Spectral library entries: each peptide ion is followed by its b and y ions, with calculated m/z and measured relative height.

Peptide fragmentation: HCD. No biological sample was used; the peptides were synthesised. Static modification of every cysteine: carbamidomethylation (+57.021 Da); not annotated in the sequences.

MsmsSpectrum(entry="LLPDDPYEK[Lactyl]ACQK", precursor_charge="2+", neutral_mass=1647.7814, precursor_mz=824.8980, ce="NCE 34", peaks={147.113: (100.00, "y1"), 227.175: (79.79, "b2"), 275.171: (44.48, "y2"), 506.239: (9.24, "y4"), 572.282: (9.11, "b9(2+)")})

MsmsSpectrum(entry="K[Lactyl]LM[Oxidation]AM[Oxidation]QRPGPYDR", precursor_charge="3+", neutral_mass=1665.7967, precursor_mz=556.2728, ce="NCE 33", peaks={175.119: (48.80, "y1"), 275.635: (1.09, "y4(2+)"), 290.146: (1.95, "y2"), 314.207: (31.64, "b2"), 352.672: (2.88, "y6(2+)"), 430.722: (8.13, "y7(2+)"), 453.209: (0.75, "y3"), 461.243: (12.36, "b3"), 482.241: (1.95, "b7(2+)"), 494.752: (14.60, "y8(2+)"), 532.280: (3.73, "b4"), 559.278: (0.91, "b9(2+)"), 568.269: (15.00, "y9(2+)"), 603.788: (57.86, "y10(2+)"), 607.283: (2.91, "y5"), 677.306: (100.00, "y11(2+)"), 679.315: (1.37, "b5"), 704.336: (37.01, "y6"), 733.848: (41.87, "y12(2+)")})

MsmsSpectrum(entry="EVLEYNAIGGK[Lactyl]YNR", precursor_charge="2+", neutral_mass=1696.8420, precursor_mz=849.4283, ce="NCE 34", peaks={175.119: (10.93, "y1"), 229.118: (39.38, "b2"), 289.162: (5.69, "y2"), 342.202: (11.71, "b3"), 452.225: (8.12, "y3"), 471.245: (7.93, "b4"), 652.341: (3.42, "y4"), 709.363: (16.03, "y5"), 766.384: (100.00, "y6"), 819.388: (4.09, "b7"), 879.468: (49.32, "y7"), 950.505: (37.06, "y8"), 1064.548: (56.25, "y9"), 1227.612: (53.47, "y10"), 1356.654: (31.03, "y11"), 1469.738: (11.52, "y12")})

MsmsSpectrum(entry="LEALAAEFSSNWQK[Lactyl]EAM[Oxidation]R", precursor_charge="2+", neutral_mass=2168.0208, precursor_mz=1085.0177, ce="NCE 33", peaks={175.119: (23.72, "y1"), 243.134: (66.41, "b2"), 314.171: (100.00, "b3"), 322.154: (3.88, "y2"), 393.191: (13.99, "y3"), 427.255: (9.94, "b4"), 498.292: (9.03, "b5"), 522.234: (15.83, "y4"), 569.329: (5.47, "b6"), 698.372: (6.66, "b7"), 722.350: (12.60, "y5"), 850.409: (12.76, "y6"), 1036.488: (9.12, "y7"), 1150.531: (11.81, "y8"), 1237.563: (12.13, "y9"), 1324.595: (29.52, "y10"), 1471.663: (23.99, "y11"), 1600.706: (13.90, "y12"), 1671.743: (16.77, "y13"), 1742.780: (7.64, "y14")})

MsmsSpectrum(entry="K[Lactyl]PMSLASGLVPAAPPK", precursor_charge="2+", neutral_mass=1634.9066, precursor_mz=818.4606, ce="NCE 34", peaks={147.113: (6.99, "y1"), 244.166: (24.68, "y2"), 298.176: (9.84, "b2"), 341.218: (100.00, "y3"), 412.255: (7.68, "y4"), 429.217: (26.90, "b3"), 479.257: (2.43, "b9(2+)"), 516.249: (4.86, "b4"), 577.318: (2.05, "b11(2+)"), 580.345: (33.50, "y6"), 629.333: (2.41, "b5"), 679.414: (3.67, "y7"), 700.370: (4.64, "b6"), 718.403: (2.82, "y15(2+)"), 844.423: (1.92, "b8"), 849.519: (6.23, "y9"), 936.551: (11.48, "y10"), 957.507: (7.45, "b9"), 1007.588: (13.26, "y11"), 1056.576: (13.13, "b10"), 1120.672: (5.67, "y12"), 1207.704: (9.07, "y13"), 1295.703: (3.80, "b13"), 1338.745: (3.20, "y14")})

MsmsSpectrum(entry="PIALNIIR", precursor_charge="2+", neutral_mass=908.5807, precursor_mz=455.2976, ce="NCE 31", peaks={175.119: (11.74, "y1"), 211.144: (24.46, "b2"), 282.181: (9.53, "b3"), 288.203: (3.25, "y2"), 395.265: (1.18, "b4"), 401.287: (2.19, "y3"), 406.771: (0.21, "y7(2+)"), 509.308: (0.35, "b5"), 515.330: (10.51, "y4"), 622.392: (0.19, "b6"), 628.414: (16.66, "y5"), 699.451: (100.00, "y6"), 812.535: (23.91, "y7")})

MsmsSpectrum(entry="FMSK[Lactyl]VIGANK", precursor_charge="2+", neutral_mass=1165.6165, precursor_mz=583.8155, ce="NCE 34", peaks={147.113: (19.70, "y1"), 261.156: (25.34, "y2"), 279.116: (19.68, "b2"), 332.193: (10.64, "y3"), 366.148: (4.45, "b3"), 389.214: (66.50, "y4"), 401.245: (2.70, "y7(2+)"), 444.761: (4.09, "y8(2+)"), 502.298: (60.99, "y5"), 510.281: (3.04, "y9(2+)"), 566.264: (5.26, "b4"), 601.367: (52.54, "y6"), 665.333: (1.60, "b5"), 801.483: (20.04, "y7"), 888.515: (100.00, "y8"), 1019.555: (15.21, "y9")})

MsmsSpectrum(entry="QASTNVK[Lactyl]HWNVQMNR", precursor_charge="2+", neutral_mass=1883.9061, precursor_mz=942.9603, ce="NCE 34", peaks={175.119: (62.21, "y1"), 200.103: (14.83, "b2"), 289.162: (20.91, "y2"), 420.202: (18.02, "y3"), 542.759: (14.59, "y8(2+)"), 548.261: (16.89, "y4"), 642.817: (19.93, "y9(2+)"), 647.329: (14.82, "y5"), 761.372: (50.44, "y6"), 843.412: (16.60, "y13(2+)"), 947.452: (100.00, "y7"), 1084.510: (87.74, "y8"), 1284.627: (86.13, "y9"), 1337.660: (45.02, "b11"), 1383.695: (17.20, "y10"), 1497.738: (22.08, "y11"), 1598.786: (27.51, "y12"), 1685.818: (17.42, "y13")})

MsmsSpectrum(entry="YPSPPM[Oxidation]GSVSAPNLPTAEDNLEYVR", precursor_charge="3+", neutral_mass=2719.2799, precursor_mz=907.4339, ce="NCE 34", peaks={175.119: (12.77, "y1"), 261.123: (1.81, "b2"), 274.187: (3.46, "y2"), 348.155: (2.78, "b3"), 437.251: (12.60, "y3"), 566.293: (8.58, "y4"), 653.817: (14.38, "y11(2+)"), 679.377: (1.98, "y5"), 689.296: (1.76, "b6"), 793.420: (20.92, "y6"), 815.907: (1.51, "y14(2+)"), 833.350: (3.62, "b8"), 908.447: (17.44, "y7"), 932.418: (7.63, "b9"), 1019.450: (5.99, "b10"), 1037.490: (17.91, "y8"), 1090.487: (28.78, "b11"), 1108.527: (25.49, "y9"), 1209.575: (25.29, "y10"), 1301.583: (15.59, "b13"), 1306.627: (100.00, "y11"), 1414.667: (6.24, "b14"), 1419.711: (2.16, "y12"), 1533.754: (1.70, "y13"), 1630.807: (1.68, "y14")})

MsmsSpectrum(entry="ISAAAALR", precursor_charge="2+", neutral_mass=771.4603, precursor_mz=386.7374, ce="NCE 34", peaks={175.119: (100.00, "y1"), 201.123: (20.26, "b2"), 288.203: (7.02, "y2"), 359.240: (9.41, "y3"), 430.277: (17.27, "y4"), 501.314: (28.61, "y5"), 572.352: (51.81, "y6"), 659.383: (85.60, "y7")})

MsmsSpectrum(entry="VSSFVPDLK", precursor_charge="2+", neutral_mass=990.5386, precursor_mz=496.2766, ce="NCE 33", peaks={147.113: (22.62, "y1"), 187.108: (20.78, "b2"), 260.197: (40.09, "y2"), 403.226: (1.70, "y7(2+)"), 421.208: (6.88, "b4"), 472.277: (100.00, "y4"), 571.345: (25.24, "y5"), 617.329: (38.13, "b6"), 805.445: (29.69, "y7"), 892.477: (23.41, "y8")})

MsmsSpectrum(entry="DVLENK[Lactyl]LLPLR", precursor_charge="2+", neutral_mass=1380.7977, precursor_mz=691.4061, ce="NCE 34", peaks={175.119: (39.84, "y1"), 215.103: (42.29, "b2"), 288.203: (4.46, "y2"), 328.187: (13.05, "b3"), 385.256: (100.00, "y3"), 457.229: (3.59, "b4"), 498.340: (44.70, "y4"), 571.272: (3.85, "b5"), 611.424: (37.55, "y5"), 771.388: (10.04, "b6"), 811.540: (15.54, "y6"), 925.583: (44.29, "y7"), 1054.625: (42.77, "y8"), 1167.710: (22.91, "y9")})